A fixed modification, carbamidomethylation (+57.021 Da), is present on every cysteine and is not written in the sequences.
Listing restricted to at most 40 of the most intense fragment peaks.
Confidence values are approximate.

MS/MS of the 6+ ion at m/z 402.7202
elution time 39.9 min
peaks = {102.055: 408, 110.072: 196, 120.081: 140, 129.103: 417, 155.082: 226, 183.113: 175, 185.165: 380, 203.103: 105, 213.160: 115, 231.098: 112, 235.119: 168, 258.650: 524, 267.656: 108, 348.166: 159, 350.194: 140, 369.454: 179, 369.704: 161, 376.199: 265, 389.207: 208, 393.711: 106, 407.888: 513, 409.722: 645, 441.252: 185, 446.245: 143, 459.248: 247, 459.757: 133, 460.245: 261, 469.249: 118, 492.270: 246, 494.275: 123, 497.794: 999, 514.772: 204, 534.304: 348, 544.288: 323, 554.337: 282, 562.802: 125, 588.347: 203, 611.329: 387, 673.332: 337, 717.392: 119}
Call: EAVKHFGPAPGVPHSHTKPYVR
Assignment confidence: 0.60
Matched peaks: 102.055 [a(1)], 110.072 [imm(H)], 120.081 [imm(F)], 267.656 [y(4)^2+], 376.199 [b(7)-H2O^2+], 407.888 [y(10)^3+], 460.245 [b(9)-H2O^2+], 469.249 [b(9)^2+], 492.270 [y(13)^3+], 494.275 [y(8)^2+], 534.304 [y(4)], 562.802 [y(9)^2+], 611.329 [y(10)^2+]

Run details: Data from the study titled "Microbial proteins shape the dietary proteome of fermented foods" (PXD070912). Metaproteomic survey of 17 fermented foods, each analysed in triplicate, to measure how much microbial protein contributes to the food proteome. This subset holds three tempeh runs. Recorded for this sample: material: tempeh; extract: SDS lysate, S-Trap tryptic peptides. The protease used was trypsin. Instrument and fragmentation method: Orbitrap Exploris 480, HCD.